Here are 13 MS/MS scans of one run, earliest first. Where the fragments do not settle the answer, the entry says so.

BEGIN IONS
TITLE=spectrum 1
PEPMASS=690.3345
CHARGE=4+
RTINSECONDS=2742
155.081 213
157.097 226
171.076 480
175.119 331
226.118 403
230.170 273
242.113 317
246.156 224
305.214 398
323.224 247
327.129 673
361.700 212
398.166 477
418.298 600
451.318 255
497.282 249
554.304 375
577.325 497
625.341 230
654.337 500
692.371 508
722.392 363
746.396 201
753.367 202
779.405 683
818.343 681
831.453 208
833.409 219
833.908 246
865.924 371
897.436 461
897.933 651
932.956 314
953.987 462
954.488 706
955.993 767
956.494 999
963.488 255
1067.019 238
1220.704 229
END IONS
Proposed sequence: [TMTpro]-LC[Carbamidomethyl]NSPSPQM[Oxidation]N[Deamidated]GK[TMTpro]PC[Carbamidomethyl]EGEAR isolated at M+1 (confidence 0.80); something else (confidence 0.20)
Observed mass: 2757.309 Da (M+1 peak)
Matched peaks: 175.12 is y1; 246.16 is y2; 305.21 is whole tag; 418.30 is b1; 654.34 is y9^2+; 692.37 is b3; 779.41 is b4; 818.34 is y7; 963.49 is b6

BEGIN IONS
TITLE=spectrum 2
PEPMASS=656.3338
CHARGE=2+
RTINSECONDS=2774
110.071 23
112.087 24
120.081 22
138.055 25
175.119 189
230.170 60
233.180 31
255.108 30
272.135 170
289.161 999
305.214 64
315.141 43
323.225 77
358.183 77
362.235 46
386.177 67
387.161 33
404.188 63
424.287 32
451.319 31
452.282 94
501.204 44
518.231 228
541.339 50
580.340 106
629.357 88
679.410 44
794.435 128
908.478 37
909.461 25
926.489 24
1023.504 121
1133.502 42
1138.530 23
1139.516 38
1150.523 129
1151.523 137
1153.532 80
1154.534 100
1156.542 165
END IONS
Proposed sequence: [TMTpro]-FQVDNN[Deamidated]NR (confidence 0.99)
Modified residues: a TMTpro tag on the N-terminus and deamidation on N6 | Theoretical neutral mass: 1310.6540 Da | Precursor error: -0.7 ppm | Backbone bonds with an ion: 7 of 7 | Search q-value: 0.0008 | Observed mass: 1310.653 Da
Matched peaks: 112.09 is imm(R-NH3); 120.08 is imm(F); 175.12 is y1; 272.14 is y2-NH3; 289.16 is y2; 305.21 is whole tag; 386.18 is y3-H2O; 387.16 is y3-NH3; 404.19 is y3; 424.29 is a1; 452.28 is b1; 501.20 is y4-NH3; 518.23 is y4; 580.34 is b2; 679.41 is b3; 794.44 is b4; 908.48 is b5; 1023.50 is b6

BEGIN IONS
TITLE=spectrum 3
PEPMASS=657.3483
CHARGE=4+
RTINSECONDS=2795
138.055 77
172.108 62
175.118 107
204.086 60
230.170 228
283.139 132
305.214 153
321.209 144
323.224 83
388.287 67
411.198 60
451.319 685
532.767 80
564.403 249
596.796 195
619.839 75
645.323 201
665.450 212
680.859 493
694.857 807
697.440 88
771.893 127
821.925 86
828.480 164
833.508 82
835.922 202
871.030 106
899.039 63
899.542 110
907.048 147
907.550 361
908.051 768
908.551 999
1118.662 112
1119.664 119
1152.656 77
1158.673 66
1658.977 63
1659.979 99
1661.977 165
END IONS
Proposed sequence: [TMTpro]-SGQSEDRQPVPGQQM[Dioxidation]TLK[TMTpro] (confidence 0.90)
Modified residues: a TMTpro tag on the N-terminus, dioxidation on M15 and a TMTpro tag on K18 | Theoretical neutral mass: 2625.3678 Da | Precursor error: -1.4 ppm | Backbone bonds with an ion: 10 of 17 | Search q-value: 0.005 | Observed mass: 2625.364 Da
Matched peaks: 283.14 is internal PGQ; 305.21 is whole tag; 411.20 is internal PGQQ; 451.32 is y1; 532.77 is b7^2+; 564.40 is y2; 596.80 is b8^2+; 619.84 is y8^2+; 645.32 is b9^2+; 665.45 is y3; 694.86 is b10^2+; 771.89 is b12^2+; 828.48 is y4; 835.92 is b13^2+

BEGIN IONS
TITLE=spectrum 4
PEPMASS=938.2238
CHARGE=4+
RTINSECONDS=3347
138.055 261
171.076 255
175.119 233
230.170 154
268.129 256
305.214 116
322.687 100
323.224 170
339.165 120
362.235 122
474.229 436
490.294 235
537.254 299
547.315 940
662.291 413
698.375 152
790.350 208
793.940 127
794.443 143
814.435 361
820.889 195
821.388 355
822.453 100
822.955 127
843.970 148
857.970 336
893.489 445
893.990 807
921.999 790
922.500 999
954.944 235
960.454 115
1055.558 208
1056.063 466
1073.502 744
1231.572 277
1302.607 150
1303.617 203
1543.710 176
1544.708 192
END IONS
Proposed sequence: [TMTpro]-GGAGPP[Oxidation]GPEGGK[TMTpro]GAAGPP[Oxidation]GPP[Oxidation]GAAGTP[Oxidation]GLQGMP[Oxidation]GER (confidence 0.65); something else (confidence 0.35)
Observed mass: 3748.866 Da
Matched peaks: 171.08 is internal P[Oxidation]G; 175.12 is y1; 268.13 is internal GPP[Oxidation]; 305.21 is whole tag; 339.17 is internal AGPP[Oxidation]; 362.24 is b1; 474.23 is y4; 490.29 is b3; 537.25 is y10^2+; 547.32 is b4; 662.29 is y6; 790.35 is y7; 793.94 is b12^2+; 794.44 is b12^2+ 13C; 814.44 is b7; 820.89 is y17^2+; 821.39 is y17^2+ 13C; 822.45 is b13^2+; 822.96 is b13^2+ 13C; 857.97 is b14^2+; 893.49 is b15^2+; 893.99 is b15^2+ 13C; 922.00 is b16^2+; 922.50 is b16^2+ 13C; 960.45 is y9; 1055.56 is b19^2+; 1056.06 is b19^2+ 13C; 1073.50 is y10; 1231.57 is y12; 1302.61 is y13; 1303.62 is y13 13C; 1543.71 is y16; 1544.71 is y16 13C

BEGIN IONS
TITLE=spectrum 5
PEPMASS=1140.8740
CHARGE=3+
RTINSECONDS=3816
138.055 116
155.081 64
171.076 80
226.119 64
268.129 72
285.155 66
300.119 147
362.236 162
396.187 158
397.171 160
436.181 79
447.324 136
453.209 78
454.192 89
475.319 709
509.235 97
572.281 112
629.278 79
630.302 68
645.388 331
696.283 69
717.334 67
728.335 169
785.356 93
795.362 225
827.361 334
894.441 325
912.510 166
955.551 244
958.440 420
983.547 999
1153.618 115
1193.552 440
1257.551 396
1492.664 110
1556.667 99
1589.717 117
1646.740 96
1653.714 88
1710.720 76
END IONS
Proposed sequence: [TMTpro]-GLP[Oxidation]GPP[Oxidation]GAP[Oxidation]GPQGFQGPP[Oxidation]GEP[Oxidation]GEP[Oxidation]GASGPM[Oxidation]GPR (confidence 0.25); [TMTpro]-GLP[Oxidation]GPP[Oxidation]GAP[Oxidation]GPQGFQGPP[Oxidation]GEP[Oxidation]GEP[Oxidation]GASGP[Oxidation]MGPR (confidence 0.05); [TMTpro]-GLP[Oxidation]GPP[Oxidation]GAP[Oxidation]GPQGFQGPP[Oxidation]GEP[Oxidation]GEP[Oxidation]GASGPMGP[Oxidation]R (confidence 0.05); something else (confidence 0.65)
The site of the modification is ambiguous.
Observed mass: 3419.600 Da
Matched peaks (first sequence): 155.08 is internal GP; 171.08 is internal P[Oxidation]G; 226.12 is internal PQ; 268.13 is internal P[Oxidation]GP; 300.12 is internal P[Oxidation]GE; 362.24 is b1; 396.19 is internal P[Oxidation]GPQ; 397.17 is internal PP[Oxidation]GE; 447.32 is a2; 453.21 is internal P[Oxidation]GPQG; 475.32 is b2; 509.24 is internal P[Oxidation]GPP[Oxidation]GA; 629.28 is y13^2+; 630.30 is y6; 645.39 is b4; 717.33 is y7; 795.36 is y17-CH4SO^2+; 827.36 is y17^2+; 894.44 is y10-CH4SO; 912.51 is b7; 955.55 is a8; 958.44 is y10; 983.55 is b8; 1153.62 is b10; 1193.55 is y13-CH4SO; 1257.55 is y13; 1492.66 is y16-CH4SO; 1556.67 is y16; 1589.72 is y17-CH4SO; 1646.74 is y18-CH4SO; 1653.71 is y17

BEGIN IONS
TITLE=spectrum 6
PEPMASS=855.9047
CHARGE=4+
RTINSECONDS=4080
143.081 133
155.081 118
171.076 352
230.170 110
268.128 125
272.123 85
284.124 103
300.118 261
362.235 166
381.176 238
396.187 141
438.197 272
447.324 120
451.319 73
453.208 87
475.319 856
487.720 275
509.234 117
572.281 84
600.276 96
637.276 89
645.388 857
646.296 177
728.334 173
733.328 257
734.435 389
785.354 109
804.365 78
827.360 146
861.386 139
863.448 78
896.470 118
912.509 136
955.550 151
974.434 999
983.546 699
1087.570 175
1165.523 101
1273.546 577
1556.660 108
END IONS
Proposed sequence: [TMTpro]-GLP[Oxidation]GPP[Oxidation]GAP[Oxidation]GPQGFQGPPGEP[Oxidation]GEP[Oxidation]GASGP[Oxidation]M[Oxidation]GPR (confidence 0.15); [TMTpro]-GLP[Oxidation]GPP[Oxidation]GAP[Oxidation]GPQGFQGPPGEP[Oxidation]GEP[Oxidation]GASGPM[Oxidation]GP[Oxidation]R (confidence 0.15); something else (confidence 0.70)
The site of the modification is ambiguous.
Observed mass: 3419.590 Da
Matched peaks (first sequence): 143.08 is internal P[Oxidation]G-CO; 155.08 is internal GP; 171.08 is internal P[Oxidation]G; 268.13 is internal P[Oxidation]GP; 284.12 is internal PGE; 300.12 is internal GEP[Oxidation]; 362.24 is b1; 381.18 is internal P[Oxidation]GPP[Oxidation]; 396.19 is internal P[Oxidation]GPQ; 438.20 is internal P[Oxidation]GPP[Oxidation]G; 447.32 is a2; 453.21 is internal P[Oxidation]GPQG; 475.32 is b2; 487.72 is y10^2+; 509.23 is internal P[Oxidation]GPP[Oxidation]GA; 600.28 is internal P[Oxidation]GPQGF; 637.28 is y13^2+; 645.39 is b4; 646.30 is y6; 733.33 is y7; 804.37 is y8; 827.36 is y17^2+; 861.39 is y9; 912.51 is b7; 955.55 is a8; 974.43 is y10; 983.55 is b8; 1273.55 is y13; 1556.66 is y16

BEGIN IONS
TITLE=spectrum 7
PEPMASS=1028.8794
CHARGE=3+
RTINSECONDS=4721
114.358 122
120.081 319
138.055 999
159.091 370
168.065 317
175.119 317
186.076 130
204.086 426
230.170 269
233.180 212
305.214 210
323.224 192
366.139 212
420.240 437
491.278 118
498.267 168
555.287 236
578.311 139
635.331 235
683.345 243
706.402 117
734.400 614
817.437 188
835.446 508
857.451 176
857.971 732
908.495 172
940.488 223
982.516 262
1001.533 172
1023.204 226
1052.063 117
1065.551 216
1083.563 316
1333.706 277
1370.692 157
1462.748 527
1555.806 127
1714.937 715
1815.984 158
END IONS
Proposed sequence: none found
Observed mass: 3083.616 Da

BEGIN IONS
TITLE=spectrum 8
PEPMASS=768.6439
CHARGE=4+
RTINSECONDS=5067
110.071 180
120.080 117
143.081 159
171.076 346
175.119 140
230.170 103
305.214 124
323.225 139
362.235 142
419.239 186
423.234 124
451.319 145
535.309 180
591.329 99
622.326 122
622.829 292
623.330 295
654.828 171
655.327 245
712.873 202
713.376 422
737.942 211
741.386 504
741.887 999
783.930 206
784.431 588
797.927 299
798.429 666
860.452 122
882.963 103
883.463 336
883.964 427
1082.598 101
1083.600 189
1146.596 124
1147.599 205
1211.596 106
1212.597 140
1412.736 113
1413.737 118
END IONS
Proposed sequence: unidentified
Observed mass: 3070.546 Da

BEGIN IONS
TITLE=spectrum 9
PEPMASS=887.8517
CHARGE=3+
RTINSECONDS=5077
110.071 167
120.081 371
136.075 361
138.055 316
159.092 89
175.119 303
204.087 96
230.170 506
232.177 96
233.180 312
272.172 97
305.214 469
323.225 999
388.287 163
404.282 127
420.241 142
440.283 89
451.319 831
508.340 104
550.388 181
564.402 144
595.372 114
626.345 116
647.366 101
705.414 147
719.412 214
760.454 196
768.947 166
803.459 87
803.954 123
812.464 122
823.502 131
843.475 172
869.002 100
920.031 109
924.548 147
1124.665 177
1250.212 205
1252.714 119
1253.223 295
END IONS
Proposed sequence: [TMTpro]-DELTK[TMTpro]NQVSLTC[Carbamidomethyl]LVK[TMTpro] isolated at M+1 (confidence 0.99)
Modified residues: a TMTpro tag on the N-terminus, a TMTpro tag on K5, carbamidomethylation on C12 and a TMTpro tag on K15 | Theoretical neutral mass: 2659.5400 Da | Backbone bonds with an ion: 8 of 14 | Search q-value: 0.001 | Observed mass: 2660.533 Da (M+1 peak)
Matched peaks: 305.21 is whole tag; 420.24 is b1; 451.32 is y1; 550.39 is y2; 719.41 is b7^2+; 768.95 is b8^2+; 803.46 is b9-H2O^2+; 803.95 is b9-NH3^2+; 812.46 is b9^2+; 823.50 is y4; 869.00 is b10^2+; 924.55 is y5; 1124.67 is y7

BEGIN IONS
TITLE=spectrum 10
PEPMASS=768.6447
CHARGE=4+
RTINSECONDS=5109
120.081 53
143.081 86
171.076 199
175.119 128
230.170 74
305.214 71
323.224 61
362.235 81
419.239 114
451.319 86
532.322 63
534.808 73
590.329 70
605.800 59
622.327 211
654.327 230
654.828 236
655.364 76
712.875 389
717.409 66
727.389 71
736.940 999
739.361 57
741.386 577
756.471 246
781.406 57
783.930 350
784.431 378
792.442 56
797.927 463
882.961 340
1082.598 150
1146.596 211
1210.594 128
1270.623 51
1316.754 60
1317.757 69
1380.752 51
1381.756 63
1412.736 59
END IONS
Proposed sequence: no reliable match
Observed mass: 3070.550 Da

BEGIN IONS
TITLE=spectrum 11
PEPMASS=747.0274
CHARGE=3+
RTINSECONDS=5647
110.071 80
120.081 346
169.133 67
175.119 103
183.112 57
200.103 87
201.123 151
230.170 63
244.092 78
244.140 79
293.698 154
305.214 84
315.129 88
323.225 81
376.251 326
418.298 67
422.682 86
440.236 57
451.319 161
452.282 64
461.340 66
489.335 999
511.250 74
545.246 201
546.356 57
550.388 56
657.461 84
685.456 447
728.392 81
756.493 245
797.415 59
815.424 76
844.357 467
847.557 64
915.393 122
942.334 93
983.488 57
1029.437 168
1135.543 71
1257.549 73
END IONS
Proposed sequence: [TMTpro]-AIPVAQDLNAPSDWDS[Phospho]R (confidence 0.95)
Modified residues: a TMTpro tag on the N-terminus and phosphorylation on S16 | Theoretical neutral mass: 2238.0643 Da | Precursor error: -1.7 ppm | Backbone bonds with an ion: 6 of 16 | Observed mass: 2238.060 Da
Matched peaks: 175.12 is y1; 200.10 is internal AQ; 244.09 is internal QD; 244.14 is y2-H3PO4; 305.21 is whole tag; 315.13 is internal AQD; 376.25 is b1; 422.68 is y7-H3PO4^2+; 461.34 is a2; 489.34 is b2; 511.25 is internal PVAQD; 545.25 is y4-H3PO4; 657.46 is a4; 685.46 is b4; 756.49 is b5; 844.36 is y7-H3PO4; 915.39 is y8-H3PO4; 942.33 is y7; 1029.44 is y9-H3PO4; 1257.55 is y11-H3PO4

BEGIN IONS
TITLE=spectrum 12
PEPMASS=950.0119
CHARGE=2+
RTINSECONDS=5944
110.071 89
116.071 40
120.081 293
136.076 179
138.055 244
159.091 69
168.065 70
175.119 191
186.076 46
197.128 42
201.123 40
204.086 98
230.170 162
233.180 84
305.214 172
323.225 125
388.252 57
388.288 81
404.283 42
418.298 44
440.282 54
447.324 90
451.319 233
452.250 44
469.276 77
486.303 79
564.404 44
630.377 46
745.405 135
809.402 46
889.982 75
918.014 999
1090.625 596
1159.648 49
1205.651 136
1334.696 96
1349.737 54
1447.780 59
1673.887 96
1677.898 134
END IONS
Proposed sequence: [TMTpro]-M[Oxidation]IEN[Deamidated]GSLSFLPTLR (confidence 0.90)
Modified residues: a TMTpro tag on the N-terminus, oxidation on M1 and deamidation on N4 | Theoretical neutral mass: 1898.0144 Da | Precursor error: -2.7 ppm | Backbone bonds with an ion: 6 of 13 | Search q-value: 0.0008 | Observed mass: 1898.009 Da
Matched peaks: 120.08 is imm(F); 175.12 is y1; 305.21 is whole tag; 452.25 is b1; 469.28 is y4-NH3; 486.30 is y4; 630.38 is b3-CH4SO; 745.41 is b4-CH4SO; 809.40 is b4; 918.01 is prec-CH4SO^2+; 1090.63 is y10; 1205.65 is y11; 1334.70 is y12; 1447.78 is y13

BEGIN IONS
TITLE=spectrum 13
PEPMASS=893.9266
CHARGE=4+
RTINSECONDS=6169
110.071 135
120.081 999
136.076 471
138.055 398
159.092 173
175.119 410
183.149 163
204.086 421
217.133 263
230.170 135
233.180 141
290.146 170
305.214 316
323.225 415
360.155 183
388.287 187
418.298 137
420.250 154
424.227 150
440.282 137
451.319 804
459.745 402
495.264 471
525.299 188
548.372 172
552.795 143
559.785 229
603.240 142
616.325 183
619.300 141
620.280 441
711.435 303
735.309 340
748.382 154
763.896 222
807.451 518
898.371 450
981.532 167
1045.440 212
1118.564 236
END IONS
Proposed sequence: [TMTpro]-TAGYGINILGM[Oxidation]DPLSTPFDNEFYNGLC[Carbamidomethyl]N[Deamidated]R isolated at M+2 (confidence 0.40); [TMTpro]-TAGYGINILGM[Oxidation]DPLSTPFDNEFYN[Deamidated]GLC[Carbamidomethyl]NR isolated at M+2 (confidence 0.10); something else (confidence 0.50)
Observed mass: 3571.677 Da (M+2 peak)
Matched peaks (first sequence): 120.08 is imm(F); 136.08 is imm(Y); 175.12 is y1; 290.15 is y2; 305.21 is whole tag; 360.16 is internal PFD; 603.24 is internal PFDNE; 620.28 is y5; 981.53 is b7

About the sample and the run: Biological source: Homo sapiens. The peptides result from digestion with trypsin. Note that the data were acquired on Orbitrap Exploris 480 with HCD fragmentation.